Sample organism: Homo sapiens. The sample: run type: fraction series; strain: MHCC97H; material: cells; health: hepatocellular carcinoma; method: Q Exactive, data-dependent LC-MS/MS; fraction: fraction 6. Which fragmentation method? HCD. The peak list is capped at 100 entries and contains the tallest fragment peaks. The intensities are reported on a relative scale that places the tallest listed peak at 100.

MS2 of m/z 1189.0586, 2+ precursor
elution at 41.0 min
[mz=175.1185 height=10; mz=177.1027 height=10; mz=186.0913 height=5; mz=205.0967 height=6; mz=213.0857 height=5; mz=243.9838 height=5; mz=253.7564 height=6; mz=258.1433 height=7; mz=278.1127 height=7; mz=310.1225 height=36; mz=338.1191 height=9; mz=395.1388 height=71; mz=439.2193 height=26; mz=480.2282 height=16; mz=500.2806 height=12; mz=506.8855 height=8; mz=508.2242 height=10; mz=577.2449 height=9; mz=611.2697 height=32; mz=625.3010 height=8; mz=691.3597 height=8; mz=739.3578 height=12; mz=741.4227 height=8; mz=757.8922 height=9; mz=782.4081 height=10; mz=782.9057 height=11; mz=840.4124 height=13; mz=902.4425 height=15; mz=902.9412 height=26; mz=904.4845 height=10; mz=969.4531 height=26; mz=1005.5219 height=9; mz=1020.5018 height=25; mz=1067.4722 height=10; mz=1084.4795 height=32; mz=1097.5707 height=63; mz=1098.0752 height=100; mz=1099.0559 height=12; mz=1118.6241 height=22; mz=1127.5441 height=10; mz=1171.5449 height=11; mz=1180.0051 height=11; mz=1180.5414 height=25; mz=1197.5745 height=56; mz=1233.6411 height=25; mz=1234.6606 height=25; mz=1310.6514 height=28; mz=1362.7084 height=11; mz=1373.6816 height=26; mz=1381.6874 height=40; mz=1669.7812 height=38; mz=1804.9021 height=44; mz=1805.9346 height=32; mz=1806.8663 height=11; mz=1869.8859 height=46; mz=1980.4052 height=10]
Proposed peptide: (carb)-MYGISLC(cam)QAILDETKGDYEK
Match confidence: confident, 99%
Mods: carbamylation on the N-terminus and carbamidomethylation on C7 | Molecular formula: C102H161N25O36S2 | Cleavages seen: 13 of 19 | Taxon: Homo sapiens | Neutral mass: 2376.103 Da | Order not fixed by the main ion series: M1-Y2, S5-L6, C7-Q8, G16-D17, Y18-K20
Fragment ions: 395.1388 [b3+]; 1197.5745 [y10+]; 1869.8859 [y16+]; 1381.6874 [y12+]; 1669.7812 [y14+]; 310.1225 [a2+]; 1084.4795 [y9+]; 611.2697 [y5+]; 1310.6514 [y11+]; 439.2193 [y3+]; 969.4531 [y8+]; 1020.5018 [y18++]; 1180.5414 [b10+]; 480.2282 [a4+]; 840.4124 [y7+]; 739.3578 [y6+]; 1067.4722 [b9+]; 508.2242 [b4+]; 577.2449 [b5-H2O+]; 338.1191 [b2+]; 258.1433 [y2-H2O+]